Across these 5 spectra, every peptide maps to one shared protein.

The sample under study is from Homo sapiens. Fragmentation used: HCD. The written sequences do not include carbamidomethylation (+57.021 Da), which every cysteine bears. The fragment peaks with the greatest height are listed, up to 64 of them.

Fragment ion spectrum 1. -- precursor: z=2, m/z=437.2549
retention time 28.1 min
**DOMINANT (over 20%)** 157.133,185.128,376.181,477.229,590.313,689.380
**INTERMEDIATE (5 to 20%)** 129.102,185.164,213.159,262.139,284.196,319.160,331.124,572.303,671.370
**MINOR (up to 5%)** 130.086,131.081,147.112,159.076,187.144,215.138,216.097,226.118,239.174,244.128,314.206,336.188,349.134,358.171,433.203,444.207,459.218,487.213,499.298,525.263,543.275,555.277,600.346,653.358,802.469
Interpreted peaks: 129.102 = y1-18, 130.086 = y1-17, 131.081 = internal TG-28, 147.112 = y1, 157.133 = a2, 159.076 = internal TG, 185.128 = b2, 185.164 = internal IV-28, 187.144 = internal LT-28, 213.159 = internal IV, 215.138 = internal LT, 216.097 = internal TGG, 244.128 = y2-18, 262.139 = y2, 284.196 = b3, 314.206 = internal VLT, 319.160 = y3, 331.124 = internal TGGD, 336.188 = y7-18^2+, 358.171 = y4-18, 376.181 = y4, 459.218 = y5-18, 477.229 = y5, 572.303 = y6-18, 590.313 = y6, 671.370 = y7-18, 689.380 = y7, 802.469 = y8
Candidate: AIVLTGGDK - 0.99

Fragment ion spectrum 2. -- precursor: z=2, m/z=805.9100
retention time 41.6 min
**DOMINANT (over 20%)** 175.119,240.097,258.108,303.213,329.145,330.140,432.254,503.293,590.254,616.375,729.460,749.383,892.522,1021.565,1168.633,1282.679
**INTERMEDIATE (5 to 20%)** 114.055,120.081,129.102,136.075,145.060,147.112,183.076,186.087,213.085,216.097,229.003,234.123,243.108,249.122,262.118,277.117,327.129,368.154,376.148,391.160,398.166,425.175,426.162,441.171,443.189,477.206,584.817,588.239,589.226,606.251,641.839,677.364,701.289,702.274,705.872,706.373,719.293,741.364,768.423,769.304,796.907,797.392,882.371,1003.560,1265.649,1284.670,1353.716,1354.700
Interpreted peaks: 114.055 = b1, 120.081 = imm(F), 136.075 = imm(Y), 145.060 = internal SG, 175.119 = y1, 183.076 = b2-18, 186.087 = internal AN, 216.097 = internal SGA, 234.123 = internal NF-28, 240.097 = b3-18, 243.108 = internal GAN, 249.122 = internal FE-28, 258.108 = b3, 262.118 = internal NF, 277.117 = internal FE, 303.213 = y2, 329.145 = b4, 330.140 = internal SGAN, 391.160 = internal NFE, 425.175 = b5-18, 426.162 = b5-17, 432.254 = y3, 443.189 = b5, 503.293 = y4, 584.817 = y9^2+, 590.254 = b6, 616.375 = y5, 641.839 = y10^2+, 677.364 = y11^2+, 701.289 = b7-18, 702.274 = b7-17, 705.872 = y12^2+, 706.373 = y12^2+ 13C, 719.293 = b7, 729.460 = y6, 749.383 = y13^2+, 796.907 = parent-18^2+, 797.392 = parent-17^2+, 882.371 = b8, 892.522 = y7, 1003.560 = y8-18, 1021.565 = y8, 1168.633 = y9, 1265.649 = y10-17, 1282.679 = y10, 1353.716 = y11
Candidate: [+42.0106]-ASGANFEYIIAEKR - 0.99

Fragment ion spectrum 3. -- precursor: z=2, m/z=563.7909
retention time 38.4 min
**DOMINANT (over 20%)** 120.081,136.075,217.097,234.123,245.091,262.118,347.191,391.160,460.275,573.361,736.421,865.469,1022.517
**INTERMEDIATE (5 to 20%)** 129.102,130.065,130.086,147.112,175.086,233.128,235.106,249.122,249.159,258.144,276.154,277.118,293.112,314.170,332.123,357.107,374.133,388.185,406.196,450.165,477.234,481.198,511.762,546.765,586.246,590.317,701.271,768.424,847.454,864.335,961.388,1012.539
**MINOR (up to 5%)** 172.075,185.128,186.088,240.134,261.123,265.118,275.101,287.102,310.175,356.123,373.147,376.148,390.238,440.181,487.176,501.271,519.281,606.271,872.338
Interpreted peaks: 120.081 = imm(F), 129.102 = y1-18, 130.086 = y1-17, 136.075 = imm(Y), 147.112 = y1, 185.128 = internal IA, 234.123 = a2, 245.091 = b2-17, 249.122 = internal FE-28, 258.144 = y2-18, 262.118 = b2, 265.118 = internal EY-28, 275.101 = internal EY-18, 276.154 = y2, 277.118 = internal FE, 293.112 = internal EY, 314.170 = internal IAE, 347.191 = y3, 373.147 = b3-18, 374.133 = b3-17, 388.185 = internal EYI-18, 390.238 = internal YII, 391.160 = b3, 406.196 = internal EYI, 440.181 = internal FEY, 460.275 = y4, 519.281 = internal EYII, 573.361 = y5, 736.421 = y6, 847.454 = y7-18, 865.469 = y7, 1012.539 = y8
Candidate: NFEYIIAEK - 0.99

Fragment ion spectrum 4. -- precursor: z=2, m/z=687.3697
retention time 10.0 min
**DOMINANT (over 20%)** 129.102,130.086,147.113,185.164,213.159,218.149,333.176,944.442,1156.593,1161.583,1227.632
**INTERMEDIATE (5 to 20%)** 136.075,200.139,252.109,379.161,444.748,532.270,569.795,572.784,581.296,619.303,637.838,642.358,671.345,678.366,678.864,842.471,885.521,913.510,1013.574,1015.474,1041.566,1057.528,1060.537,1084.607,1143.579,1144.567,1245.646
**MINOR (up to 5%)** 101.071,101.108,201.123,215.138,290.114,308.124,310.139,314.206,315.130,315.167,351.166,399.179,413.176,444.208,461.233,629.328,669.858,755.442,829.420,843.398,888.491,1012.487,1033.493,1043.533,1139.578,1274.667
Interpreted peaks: 101.071 = imm(Q), 101.108 = imm(K), 129.102 = y1-18, 130.086 = y1-17, 147.113 = y1, 185.164 = a2, 200.139 = y2-18, 201.123 = y2-17, 213.159 = b2, 215.138 = internal LT, 218.149 = y2, 314.206 = b3, 315.130 = internal AQD, 315.167 = y3-18, 333.176 = y3, 444.208 = y4-17, 444.748 = y8^2+, 461.233 = y4, 532.270 = y5, 569.795 = b11-18^2+, 572.784 = y11-17^2+, 581.296 = y11^2+, 619.303 = y6, 629.328 = y12-17^2+, 637.838 = y12^2+, 642.358 = b6, 678.366 = parent-18^2+, 678.864 = parent-17^2+, 755.442 = b7, 842.471 = b8, 888.491 = y8, 913.510 = b9, 1013.574 = a10, 1041.566 = b10, 1060.537 = y10, 1143.579 = y11-18, 1144.567 = y11-17, 1156.593 = b11, 1161.583 = y11, 1227.632 = b12, 1274.667 = y12
Candidate: VLTGDRISAQDAK - 0.99

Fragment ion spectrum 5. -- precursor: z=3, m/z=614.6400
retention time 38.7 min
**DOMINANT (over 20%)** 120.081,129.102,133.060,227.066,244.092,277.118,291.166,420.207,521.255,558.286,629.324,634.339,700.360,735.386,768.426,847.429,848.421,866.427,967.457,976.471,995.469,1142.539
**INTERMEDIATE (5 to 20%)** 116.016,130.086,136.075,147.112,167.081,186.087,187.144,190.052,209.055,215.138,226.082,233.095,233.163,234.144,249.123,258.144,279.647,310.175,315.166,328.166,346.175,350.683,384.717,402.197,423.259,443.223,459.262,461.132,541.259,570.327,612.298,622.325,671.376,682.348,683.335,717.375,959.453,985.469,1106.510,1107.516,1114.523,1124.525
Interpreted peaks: 120.081 = imm(F), 129.102 = y1-18, 130.086 = y1-17, 147.112 = y1, 186.087 = internal NA, 187.144 = internal TL-28, 215.138 = internal TL, 233.095 = internal MT, 234.144 = y2, 249.123 = internal FE-28, 258.144 = b2, 277.118 = internal FE, 279.647 = b5^2+, 291.166 = y3, 315.166 = b6^2+, 350.683 = b7^2+, 402.197 = y4-18, 420.207 = y4, 521.255 = y5, 541.259 = b5-17, 558.286 = b5, 612.298 = b6-17, 629.324 = b6, 634.339 = y6, 682.348 = b7-18, 683.335 = b7-17, 700.360 = b7, 717.375 = y7-18, 735.386 = y7, 847.429 = b8, 848.421 = y8-18, 866.427 = y8, 959.453 = b9-17, 976.471 = b9, 995.469 = y9, 1107.516 = b10, 1124.525 = y10-18, 1142.539 = y10
Candidate: KESVNAAFEMTLTEGSK - 0.90

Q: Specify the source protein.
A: Enoyl-CoA hydratase, mitochondrial (ECHS1, P30084).

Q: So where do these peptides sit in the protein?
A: ASGANFEYIIAEKR (28-41), NFEYIIAEK (32-40), AIVLTGGDK (84-92), VLTGDRISAQDAK (192-204), KESVNAAFEMTLTEGSK (241-257).

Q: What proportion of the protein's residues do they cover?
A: Covered residues: 53/290 (18%).